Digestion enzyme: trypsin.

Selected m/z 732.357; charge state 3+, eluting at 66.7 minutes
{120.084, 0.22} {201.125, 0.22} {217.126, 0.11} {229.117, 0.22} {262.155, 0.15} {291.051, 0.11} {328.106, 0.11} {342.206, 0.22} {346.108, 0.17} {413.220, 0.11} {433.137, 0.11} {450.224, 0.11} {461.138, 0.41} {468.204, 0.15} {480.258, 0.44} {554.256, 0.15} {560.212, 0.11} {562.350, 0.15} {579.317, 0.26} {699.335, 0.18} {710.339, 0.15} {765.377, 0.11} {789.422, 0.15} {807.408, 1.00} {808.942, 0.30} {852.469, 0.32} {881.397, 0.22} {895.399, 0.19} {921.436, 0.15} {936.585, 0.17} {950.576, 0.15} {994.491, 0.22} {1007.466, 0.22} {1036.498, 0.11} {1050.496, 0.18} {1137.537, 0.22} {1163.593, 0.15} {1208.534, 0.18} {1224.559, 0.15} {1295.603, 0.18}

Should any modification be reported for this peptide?
Negative.

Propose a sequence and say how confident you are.
1. DIITTELNSATDNPMVFASR: near certain

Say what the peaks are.
201.125 [a2] | 229.117 [b2] | 262.155 [y2] | 342.206 [b3] | 480.258 [y4] | 579.317 [y5] | 710.339 [y6] | 789.422 [y7-H2O] | 807.408 [y7] | 921.436 [y8] | 1036.498 [y9] | 1137.537 [y10] | 1208.534 [y11] | 1295.603 [y12]

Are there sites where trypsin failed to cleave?
No site was missed.

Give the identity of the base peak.
mz=807.408; ion=y7; description=the last 7 residues (PMVFASR), charge 1+

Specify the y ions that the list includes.
y2, y4, y5, y6, y7, y8, y9, y10, y11 and y12.